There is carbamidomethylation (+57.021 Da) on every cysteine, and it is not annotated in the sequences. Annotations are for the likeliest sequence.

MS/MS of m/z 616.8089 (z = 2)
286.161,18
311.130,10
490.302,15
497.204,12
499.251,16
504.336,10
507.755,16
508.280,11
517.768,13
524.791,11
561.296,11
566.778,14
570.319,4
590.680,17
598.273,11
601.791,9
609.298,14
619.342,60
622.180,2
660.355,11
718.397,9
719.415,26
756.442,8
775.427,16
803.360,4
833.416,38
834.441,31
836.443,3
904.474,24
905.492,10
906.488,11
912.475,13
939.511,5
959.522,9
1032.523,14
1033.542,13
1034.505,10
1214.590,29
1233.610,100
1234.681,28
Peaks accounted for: y(4) = 619.342, y(7) = 904.474, y(8)-H2O++ = 507.755, y(3) = 490.302, y(8) = 1032.523, b(5)-H2O = 497.204, b(3)-H2O = 311.130, y(5) = 718.397
Candidate: EAQADVETK(+86.04)R (90%)
Molecular formula: C50H85N15O21 | Explained intensity: 23% | Bond coverage: 5 of 9 | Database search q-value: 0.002 | From protein: 1-phosphatidylinositol 4,5-bisphosphate phosphodiesterase beta-3 (Plcb3, P51432) | Residues whose order the peaks leave open: E1-A2, A4-D5, T8-R10

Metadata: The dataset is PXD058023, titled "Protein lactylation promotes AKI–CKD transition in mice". Organism of origin: Mus musculus. Recorded for this sample: material: kidney. The protease used was trypsin. The instrument used was timsTOF Pro. Fragment peaks have been charge-reduced to 1+ wherever their charge could be determined.